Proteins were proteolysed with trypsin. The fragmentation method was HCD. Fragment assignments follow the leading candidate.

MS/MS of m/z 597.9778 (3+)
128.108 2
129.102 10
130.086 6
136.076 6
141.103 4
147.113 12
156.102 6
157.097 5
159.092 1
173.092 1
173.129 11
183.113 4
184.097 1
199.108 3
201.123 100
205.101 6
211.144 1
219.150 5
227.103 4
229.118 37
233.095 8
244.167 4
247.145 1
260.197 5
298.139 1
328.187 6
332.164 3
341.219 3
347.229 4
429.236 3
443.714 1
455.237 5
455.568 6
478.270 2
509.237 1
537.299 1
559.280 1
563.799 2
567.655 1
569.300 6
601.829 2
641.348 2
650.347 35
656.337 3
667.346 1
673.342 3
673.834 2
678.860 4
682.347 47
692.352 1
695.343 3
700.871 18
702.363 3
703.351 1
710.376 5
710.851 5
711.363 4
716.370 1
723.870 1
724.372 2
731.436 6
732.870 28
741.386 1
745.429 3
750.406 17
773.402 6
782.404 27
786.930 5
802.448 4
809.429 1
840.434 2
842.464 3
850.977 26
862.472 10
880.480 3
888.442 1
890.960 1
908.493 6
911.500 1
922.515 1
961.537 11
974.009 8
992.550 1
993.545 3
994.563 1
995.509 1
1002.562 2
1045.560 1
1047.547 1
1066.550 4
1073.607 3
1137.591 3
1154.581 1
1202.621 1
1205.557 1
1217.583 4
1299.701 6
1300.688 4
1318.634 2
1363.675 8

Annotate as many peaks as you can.
147.113: y1 +K, 260.197: y2 +L, 347.229: y3 +S, 478.270: y4 +M, 724.372: y6 +VM[Oxidation], 880.480: y7 +R, 1066.550: y8 +W, 1137.591: y9 +A, 569.300: y9²⁺, 1363.675: y11 +PE, 682.347: y11²⁺, 732.870: y12²⁺ +T, 782.404: y13²⁺ +V, 229.118: b2 +DI, 328.187: b3 +V, 429.236: b4 +T, 129.102: y1-H2O, 130.086: y1-NH3, 862.472: y7-H2O, 1002.562: y8-CH4SO, 537.299: y9-CH4SO²⁺, 650.347: y11-CH4SO²⁺, 673.342: y11-H2O²⁺, 673.834: y11-NH3²⁺, 700.871: y12-CH4SO²⁺, 723.870: y12-H2O²⁺, 750.406: y13-CH4SO²⁺, 773.402: y13-H2O²⁺, 201.123: a2, 199.108: internal TP, 227.103: internal PE, 298.139: internal PEA, 332.164: internal MSL, 159.092: Imm-W

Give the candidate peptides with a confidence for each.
{"DIVTPEAWRVM[Oxidation]MSLK": 0.90, "DIVTPEAWRVMM[Oxidation]SLK": 0.05}

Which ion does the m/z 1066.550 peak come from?
The peak at m/z 1066.550 belongs to y8, i.e. the last 8 residues (WRVMMSLK), charge 1+.

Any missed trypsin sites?
1 (after R9).

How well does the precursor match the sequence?
The calculated m/z equals 597.9759; accordingly, the error equals +3.2 ppm.